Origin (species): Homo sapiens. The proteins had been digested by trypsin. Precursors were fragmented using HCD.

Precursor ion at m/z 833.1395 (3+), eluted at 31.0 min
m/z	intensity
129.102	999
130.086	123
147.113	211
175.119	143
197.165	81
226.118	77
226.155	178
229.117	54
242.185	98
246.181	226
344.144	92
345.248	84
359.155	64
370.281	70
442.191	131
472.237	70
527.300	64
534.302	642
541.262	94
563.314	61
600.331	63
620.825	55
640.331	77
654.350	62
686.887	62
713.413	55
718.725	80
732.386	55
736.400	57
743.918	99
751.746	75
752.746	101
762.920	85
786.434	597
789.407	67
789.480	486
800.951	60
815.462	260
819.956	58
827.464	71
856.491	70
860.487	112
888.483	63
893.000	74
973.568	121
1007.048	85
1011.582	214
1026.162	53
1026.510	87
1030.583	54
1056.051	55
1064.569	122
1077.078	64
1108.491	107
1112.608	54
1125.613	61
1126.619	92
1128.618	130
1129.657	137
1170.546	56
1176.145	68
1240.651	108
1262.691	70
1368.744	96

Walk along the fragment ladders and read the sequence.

Precursor m/z = 833.1395, charge = 3+, neutral mass = 2496.397 Da.

y series from the C-terminal end, starting value H2O + H+ (19.018):
y1 147.113: +128.095 = K
y2 246.181: +99.068 = V
y3 345.248: +99.067 = V
y(n) 786.434: +441.186 = an unassigned stretch
y(n) 1011.582: +225.148 = a gap that may be K + P (this step gives no order)
y(n) 1125.613: +114.031 = N
y(n) 1240.651: +115.038 = D
y(n) 1368.744: +128.093 = K
From the last y ion to the intact peptide (MH+): 1128.66 = an unassigned stretch

b series | from N-terminus | start H+ (1.007):
b2 242.185: +241.178 = a gap that may be K + L/I (this step gives no order)
b3 370.281: +128.096 = K
b5 600.331: +230.050 = maybe D + D
b6 713.413: +113.082 = L/I
b7 860.487: +147.074 = F
b8 973.568: +113.081 = L/I
b9 1030.583: +57.015 = G
b10 1129.657: +99.074 = V

These steps get as far as [241.178 Da]K[230.050 Da]LFLGVKDN[225.148 Da][441.186 Da]VVK, leaving the gaps open. Each L may be isoleucine.

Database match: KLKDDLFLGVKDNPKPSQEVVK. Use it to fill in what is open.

KL accounts for the 241.178 gap (calc. 241.179).
DD accounts for the 230.050 gap (calc. 230.054).
PK accounts for the 225.148 gap (calc. 225.148).
PSQE accounts for the 441.186 gap (calc. 441.186).
Total: 2496.395 Da calculated, 2496.397 Da from the precursor.

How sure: near certain, 99%
Explained peaks: y1-H2O 129.102; y1-NH3 130.086; y1 147.113; int(PK) 226.155; int(DL) 229.117; b2 242.185; y2 246.181; int(DDL) 344.144; y3 345.248; int(KDD) 359.155; b3 370.281; int(PSQE) 442.191; int(LKDD) 472.237; int(PSQEV) 541.262; y10^2+ 563.314; b5 600.331; y11^2+ 620.825; int(PSQEVV) 640.331; b12^2+ 686.887; b6 713.413; b13^2+ 743.918; y20^3+ 752.746; y14^2+ 762.920; y7 786.434; precursor-NH3^3+ 827.464; b15^2+ 856.491; b7 860.487; y16^2+ 893.000; b8 973.568; y18^2+ 1007.048; y9 1011.582; b9 1030.583; y19-NH3^2+ 1056.051; y19^2+ 1064.569; b19^2+ 1077.078; y10 1125.613; b20^2+ 1126.619; y20^2+ 1128.618; b10 1129.657; b21^2+ 1176.145; y11 1240.651; y12 1368.744